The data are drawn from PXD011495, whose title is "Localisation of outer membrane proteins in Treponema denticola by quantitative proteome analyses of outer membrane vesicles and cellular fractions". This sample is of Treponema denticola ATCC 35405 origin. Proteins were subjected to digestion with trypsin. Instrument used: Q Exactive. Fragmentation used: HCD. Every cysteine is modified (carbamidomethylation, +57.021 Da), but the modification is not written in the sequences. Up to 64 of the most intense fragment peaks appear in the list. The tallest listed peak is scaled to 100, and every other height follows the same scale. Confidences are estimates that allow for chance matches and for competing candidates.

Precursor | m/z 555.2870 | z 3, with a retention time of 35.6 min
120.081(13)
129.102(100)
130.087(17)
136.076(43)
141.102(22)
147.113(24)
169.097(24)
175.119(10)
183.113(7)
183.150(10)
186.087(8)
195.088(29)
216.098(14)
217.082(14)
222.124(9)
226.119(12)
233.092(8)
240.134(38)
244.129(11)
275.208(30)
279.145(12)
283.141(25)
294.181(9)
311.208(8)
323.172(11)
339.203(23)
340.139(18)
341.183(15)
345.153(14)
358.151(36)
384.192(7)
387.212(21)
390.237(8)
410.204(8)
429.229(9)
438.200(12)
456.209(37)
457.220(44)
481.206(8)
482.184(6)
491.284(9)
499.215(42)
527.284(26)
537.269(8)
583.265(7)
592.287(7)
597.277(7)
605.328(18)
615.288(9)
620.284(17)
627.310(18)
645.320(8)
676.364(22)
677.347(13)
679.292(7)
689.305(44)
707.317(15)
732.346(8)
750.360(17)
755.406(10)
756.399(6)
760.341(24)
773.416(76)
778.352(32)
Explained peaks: y1 +K 147.113, y2 +K 275.208, y3 +D 390.237, y4 +T 491.284, y5 +N 605.328, y6 +A 676.364, y7 +P 773.416, y7++ 387.212, b2 +HG 195.088, b3 +Y 358.151, b4 +V 457.220, b5 +Y 620.284, b6 +S 707.317, b7 +A 778.352, y1-H2O 129.102, y1-NH3 130.087, y7-H2O 755.406, b3-H2O 340.139, b6-H2O 689.305, b6-H2O++ 345.153, b7-H2O 760.341, a5 592.287, a7 750.360, int PA-CO 141.102, int PA 169.097, int AN 186.087, int NT 216.098, int TD 217.082, int DK 244.129, int PAN 283.141, int PANTD 499.215, int PANTDK 627.310, Y immonium 136.076
Peptide candidates:
- HGYVYSAIPANTDKK, 0.99
Elemental formula: C75H114N20O23
Matched intensity: 70%
Bonds covered: 13 of 14
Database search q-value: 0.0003
From protein: Peptidase T (pepT, Q73P74)
Position in protein: 53-67
Organism: Treponema denticola
Residues the ladder does not order: H1-G2